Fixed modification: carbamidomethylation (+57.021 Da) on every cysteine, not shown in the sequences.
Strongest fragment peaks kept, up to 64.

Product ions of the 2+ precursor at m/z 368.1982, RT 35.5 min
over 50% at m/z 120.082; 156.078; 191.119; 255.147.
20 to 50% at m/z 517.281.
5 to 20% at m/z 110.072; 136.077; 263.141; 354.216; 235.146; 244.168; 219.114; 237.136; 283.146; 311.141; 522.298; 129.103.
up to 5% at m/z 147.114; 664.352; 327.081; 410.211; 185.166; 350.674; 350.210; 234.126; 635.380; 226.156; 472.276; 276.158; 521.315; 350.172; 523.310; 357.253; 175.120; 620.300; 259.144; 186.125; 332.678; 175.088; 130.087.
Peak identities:
156.078	y1
255.147	y2
354.216	y3
517.281	y4
259.144	y4(2+)
664.352	y5
332.678	y5(2+)
219.114	b2
237.136	y2-18
191.119	a2
235.146	YV-28 internal
263.141	YV internal
283.146	FY-28 internal
311.141	FY internal
410.211	FYV internal
110.072	imm H
120.082	imm F
136.077	imm Y
Leading candidate: AFYVVH [high, 98%]
PTMs: none | Chemical formula: C37H50N8O8 | Theoretical neutral mass: 734.3752 Da | Mass error: +9.1 ppm | Explained intensity: 88% | Bonds covered: 5 of 5 | Organism: Homo sapiens | Neutral mass: 734.382 Da | Order not shown by the fragments: none

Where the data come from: The biological source of the sample is Homo sapiens. MS/MS fragmentation: HCD.